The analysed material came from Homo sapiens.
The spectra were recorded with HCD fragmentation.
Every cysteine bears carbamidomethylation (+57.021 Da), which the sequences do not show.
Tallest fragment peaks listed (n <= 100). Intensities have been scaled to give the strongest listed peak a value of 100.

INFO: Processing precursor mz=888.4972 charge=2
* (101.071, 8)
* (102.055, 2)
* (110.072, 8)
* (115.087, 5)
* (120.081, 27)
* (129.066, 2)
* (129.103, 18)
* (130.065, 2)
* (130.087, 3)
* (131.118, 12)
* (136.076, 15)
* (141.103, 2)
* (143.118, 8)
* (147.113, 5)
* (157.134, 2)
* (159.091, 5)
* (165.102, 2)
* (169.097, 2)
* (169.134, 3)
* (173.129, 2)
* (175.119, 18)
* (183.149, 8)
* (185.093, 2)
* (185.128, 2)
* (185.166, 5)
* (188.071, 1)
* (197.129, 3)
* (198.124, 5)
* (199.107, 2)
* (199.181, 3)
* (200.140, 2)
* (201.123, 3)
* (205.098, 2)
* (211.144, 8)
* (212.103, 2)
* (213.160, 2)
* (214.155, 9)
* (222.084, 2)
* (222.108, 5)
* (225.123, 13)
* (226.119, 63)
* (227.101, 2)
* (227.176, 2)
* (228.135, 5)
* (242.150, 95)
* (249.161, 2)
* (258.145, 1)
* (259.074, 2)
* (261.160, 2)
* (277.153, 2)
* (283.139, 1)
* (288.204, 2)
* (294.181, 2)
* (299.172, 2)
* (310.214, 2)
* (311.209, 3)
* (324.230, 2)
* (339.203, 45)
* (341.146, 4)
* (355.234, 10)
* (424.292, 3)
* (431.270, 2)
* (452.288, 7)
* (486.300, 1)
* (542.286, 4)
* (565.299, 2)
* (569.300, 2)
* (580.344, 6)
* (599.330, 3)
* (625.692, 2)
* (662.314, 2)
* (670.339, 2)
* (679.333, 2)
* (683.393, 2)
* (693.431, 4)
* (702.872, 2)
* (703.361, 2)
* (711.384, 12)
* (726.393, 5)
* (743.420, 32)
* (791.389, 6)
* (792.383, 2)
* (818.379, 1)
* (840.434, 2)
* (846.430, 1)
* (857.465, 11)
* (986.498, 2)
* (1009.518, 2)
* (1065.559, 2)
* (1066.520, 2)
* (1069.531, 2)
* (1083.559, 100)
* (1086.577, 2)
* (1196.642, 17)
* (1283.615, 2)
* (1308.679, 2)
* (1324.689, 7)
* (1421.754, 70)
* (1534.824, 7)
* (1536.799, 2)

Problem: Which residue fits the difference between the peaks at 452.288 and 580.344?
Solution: Here the gap is 128.056, a match for glutamine (Q) with its residue mass of 128.059.

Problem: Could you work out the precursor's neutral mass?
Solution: 1774.980 Da. Working: subtract the proton mass 1.00728 from the m/z, then multiply by 2.

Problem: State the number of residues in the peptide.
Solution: 15 amino acid residues.

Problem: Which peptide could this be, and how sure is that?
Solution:
1) IQIPQLPENPPNFLR, probability 99%

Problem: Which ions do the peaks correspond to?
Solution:
* 101.071 = immonium Q
* 102.055 = immonium E
* 120.081 = immonium F
* 175.119 = y1
* 183.149 = internal IP-CO
* 198.124 = internal PQ-CO
* 199.107 = internal PE-CO
* 211.144 = internal IP
* 212.103 = internal NP
* 214.155 = a2
* 225.123 = b2-NH3
* 226.119 = internal PQ
* 227.101 = internal PE
* 242.150 = b2
* 261.160 = internal FL
* 288.204 = y2
* 339.203 = internal QIP
* 341.146 = internal PEN
* 355.234 = b3
* 424.292 = a4
* 452.288 = b4
* 542.286 = y9 2+
* 565.299 = internal PQLPE
* 580.344 = b5
* 693.431 = b6
* 702.872 = y12-NH3 2+
* 711.384 = y12 2+
* 726.393 = y6-NH3
* 743.420 = y6
* 840.434 = y7-NH3
* 857.465 = y7
* 986.498 = y8
* 1065.559 = y9-H2O
* 1066.520 = y9-NH3
* 1083.559 = y9
* 1196.642 = y10
* 1324.689 = y11
* 1421.754 = y12
* 1534.824 = y13

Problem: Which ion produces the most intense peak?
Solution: m/z 1083.559 is identified as y9, representing the last 9 residues (PENPPNFLR), charge 1+.

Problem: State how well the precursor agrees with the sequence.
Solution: Against the calculated m/z of 888.4938, the error is +3.9 ppm.

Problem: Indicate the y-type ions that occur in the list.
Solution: y1, y2, y6, y7, y8, y9, y10, y11, y12 and y13.

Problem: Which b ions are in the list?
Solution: b2, b3, b4, b5 and b6.